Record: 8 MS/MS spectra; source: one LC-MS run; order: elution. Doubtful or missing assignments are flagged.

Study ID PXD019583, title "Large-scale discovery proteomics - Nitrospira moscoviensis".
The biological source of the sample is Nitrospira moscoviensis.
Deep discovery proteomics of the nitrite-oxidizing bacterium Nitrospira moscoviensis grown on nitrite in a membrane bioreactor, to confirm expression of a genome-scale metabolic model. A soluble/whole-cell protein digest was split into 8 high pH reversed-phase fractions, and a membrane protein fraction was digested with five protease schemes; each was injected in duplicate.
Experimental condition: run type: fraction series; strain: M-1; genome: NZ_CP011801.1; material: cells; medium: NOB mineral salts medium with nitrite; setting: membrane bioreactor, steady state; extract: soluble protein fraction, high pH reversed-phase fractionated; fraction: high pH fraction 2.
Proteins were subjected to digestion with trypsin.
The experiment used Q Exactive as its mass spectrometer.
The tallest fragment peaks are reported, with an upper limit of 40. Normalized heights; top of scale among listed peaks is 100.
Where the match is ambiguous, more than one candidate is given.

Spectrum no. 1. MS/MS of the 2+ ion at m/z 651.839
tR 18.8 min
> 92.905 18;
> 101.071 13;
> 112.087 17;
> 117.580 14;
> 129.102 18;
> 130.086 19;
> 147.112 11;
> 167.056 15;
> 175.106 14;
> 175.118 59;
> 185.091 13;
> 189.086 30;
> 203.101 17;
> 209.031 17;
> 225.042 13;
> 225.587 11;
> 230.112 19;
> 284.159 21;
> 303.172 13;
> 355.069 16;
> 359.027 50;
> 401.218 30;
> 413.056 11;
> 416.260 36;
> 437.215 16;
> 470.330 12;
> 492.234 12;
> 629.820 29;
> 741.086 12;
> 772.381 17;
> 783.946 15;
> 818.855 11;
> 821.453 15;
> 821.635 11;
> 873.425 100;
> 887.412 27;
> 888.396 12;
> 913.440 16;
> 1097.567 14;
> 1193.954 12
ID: TSLAENRDLQR
Certainty: 99%
Peak assignments: 175.118 y1, 416.260 y3, 401.218 y6^2, 189.086 b2, 887.412 b8, 284.159 b3-H2O, 112.087 imm. R-NH3, 772.381 b7, 913.440 y7-NH3, 1097.567 y9-NH3, 303.172 y2, 101.071 imm. Q, 492.234 b9-NH3^2

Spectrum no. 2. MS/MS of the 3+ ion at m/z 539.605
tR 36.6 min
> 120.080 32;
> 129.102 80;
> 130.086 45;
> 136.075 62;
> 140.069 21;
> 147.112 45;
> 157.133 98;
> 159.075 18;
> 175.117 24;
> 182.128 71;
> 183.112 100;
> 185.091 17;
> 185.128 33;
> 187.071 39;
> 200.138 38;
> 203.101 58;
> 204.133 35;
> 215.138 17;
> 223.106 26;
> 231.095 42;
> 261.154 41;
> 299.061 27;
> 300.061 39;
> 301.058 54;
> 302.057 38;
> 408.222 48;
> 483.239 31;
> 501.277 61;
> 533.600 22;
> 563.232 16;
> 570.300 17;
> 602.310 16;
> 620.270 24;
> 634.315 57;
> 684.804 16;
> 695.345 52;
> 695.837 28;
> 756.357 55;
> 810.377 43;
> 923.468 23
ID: QVGEALRNDPEFGGK
Certainty: 99%
Peak assignments: 129.102 y1-H2O, 634.315 y6, 695.345 y13^2, 408.222 y4, 147.112 y1, 130.086 y1-NH3, 261.154 y3, 200.138 a2, 204.133 y2, 120.080 imm. F, 483.239 b9-H2O^2, 533.600 prec-H2O^3, 602.310 y11^2

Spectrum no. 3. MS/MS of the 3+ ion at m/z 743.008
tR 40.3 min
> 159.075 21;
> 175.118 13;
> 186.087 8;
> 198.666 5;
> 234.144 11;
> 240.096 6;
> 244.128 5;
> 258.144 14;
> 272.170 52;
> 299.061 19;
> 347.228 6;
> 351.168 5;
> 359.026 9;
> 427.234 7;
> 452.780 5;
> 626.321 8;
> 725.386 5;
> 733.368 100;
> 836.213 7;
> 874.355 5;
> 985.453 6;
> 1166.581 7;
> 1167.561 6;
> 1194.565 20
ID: SAVANAEQKEM(+15.99)GDSESMVISK
Certainty: 35%
Could also be: SAVANAEQKEMGDSESM(+15.99)VISK, 25%; another sequence or form, 40%
The site of the modification is ambiguous.
Peak assignments for the leading candidate: 159.075 b2, 258.144 b3, 234.144 y2, 985.453 y18^2, 347.228 y3

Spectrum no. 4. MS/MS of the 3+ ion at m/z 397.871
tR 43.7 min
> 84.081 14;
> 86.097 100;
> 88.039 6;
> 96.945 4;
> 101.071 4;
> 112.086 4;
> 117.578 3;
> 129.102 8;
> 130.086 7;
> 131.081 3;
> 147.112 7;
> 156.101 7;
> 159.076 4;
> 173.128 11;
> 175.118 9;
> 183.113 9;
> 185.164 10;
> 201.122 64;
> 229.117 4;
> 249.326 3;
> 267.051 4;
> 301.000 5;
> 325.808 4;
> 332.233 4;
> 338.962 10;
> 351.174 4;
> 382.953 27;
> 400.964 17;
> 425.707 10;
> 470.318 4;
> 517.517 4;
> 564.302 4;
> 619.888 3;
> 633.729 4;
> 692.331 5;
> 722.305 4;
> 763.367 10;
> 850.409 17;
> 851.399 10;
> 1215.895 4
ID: DIISAMREEK
Certainty: 99%
Peak assignments: 86.097 imm. L/I, 201.122 a2, 850.409 y7, 84.081 imm. K-NH3, 425.707 y7^2, 763.367 y6, 129.102 y1-H2O, 147.112 y1, 130.086 y1-NH3, 88.039 a1, 692.331 y5, 229.117 b2, 159.076 int. SA, 112.086 imm. R-NH3, 131.081 int. SA-CO

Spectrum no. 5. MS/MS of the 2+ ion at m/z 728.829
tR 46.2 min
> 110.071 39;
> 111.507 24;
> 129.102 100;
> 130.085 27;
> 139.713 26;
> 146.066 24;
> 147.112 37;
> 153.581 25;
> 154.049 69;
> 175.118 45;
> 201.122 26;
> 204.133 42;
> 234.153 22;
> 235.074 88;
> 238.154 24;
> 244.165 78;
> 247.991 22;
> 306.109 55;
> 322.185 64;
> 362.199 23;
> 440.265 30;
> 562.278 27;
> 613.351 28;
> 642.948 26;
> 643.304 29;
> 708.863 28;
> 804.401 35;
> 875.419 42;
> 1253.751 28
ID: SM(+15.99)AFEAIEAESQK
Certainty: 99%
Peak assignments: 129.102 y1-H2O, 235.074 b2, 306.109 b3, 147.112 y1, 804.401 y7, 562.278 y5, 130.085 y1-NH3, 362.199 y3

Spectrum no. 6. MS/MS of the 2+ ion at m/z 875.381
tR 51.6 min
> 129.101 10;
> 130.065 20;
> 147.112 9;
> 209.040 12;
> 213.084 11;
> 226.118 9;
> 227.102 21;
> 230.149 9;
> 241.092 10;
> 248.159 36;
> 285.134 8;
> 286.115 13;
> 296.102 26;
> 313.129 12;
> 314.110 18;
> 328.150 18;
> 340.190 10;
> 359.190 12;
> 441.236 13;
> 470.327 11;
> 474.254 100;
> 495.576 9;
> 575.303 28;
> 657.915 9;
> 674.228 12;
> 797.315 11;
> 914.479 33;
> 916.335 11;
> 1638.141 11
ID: QWM(+15.99)DDGSPELTPETK
Certainty: 80%
Could also be: QW(+15.99)MDDGSPELTPETK, 10%
The site of the modification is ambiguous.
Peak assignments for the leading candidate: 474.254 y4, 248.159 y2, 914.479 y8, 575.303 y5, 227.102 int. PE, 328.150 int. TPE, 441.236 int. PELT, 359.190 y3-H2O, 129.101 y1-H2O, 230.149 y2-H2O, 147.112 y1

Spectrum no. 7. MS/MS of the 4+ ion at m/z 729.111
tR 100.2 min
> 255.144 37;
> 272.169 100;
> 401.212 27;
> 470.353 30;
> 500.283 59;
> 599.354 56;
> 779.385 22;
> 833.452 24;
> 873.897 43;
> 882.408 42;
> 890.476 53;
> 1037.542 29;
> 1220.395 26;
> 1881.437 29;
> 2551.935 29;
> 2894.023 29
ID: QFHTFSNDRELTVMGLFGSFVVEPR
Certainty: 90%
Peak assignments: 272.169 y2, 500.283 y4, 599.354 y5, 890.476 y8, 873.897 b15-NH3^2, 882.408 b15^2, 255.144 y2-NH3, 1037.542 y9, 401.212 y3, 833.452 y7, 779.385 b13-H2O^2

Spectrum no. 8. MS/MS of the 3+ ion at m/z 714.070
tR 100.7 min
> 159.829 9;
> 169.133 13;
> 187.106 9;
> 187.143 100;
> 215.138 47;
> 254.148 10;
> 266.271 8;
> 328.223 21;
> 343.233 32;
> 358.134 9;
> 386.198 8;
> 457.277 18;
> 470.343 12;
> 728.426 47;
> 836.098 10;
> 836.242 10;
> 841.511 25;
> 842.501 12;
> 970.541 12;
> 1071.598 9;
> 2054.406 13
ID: TILISVMLANNEIGTINPVK
Certainty: 90%
Peak assignments: 187.143 a2, 215.138 b2, 728.426 y7, 343.233 y3, 841.511 y8, 328.223 b3, 457.277 y4, 970.541 y9, 358.134 int. NNE, 187.106 int. SV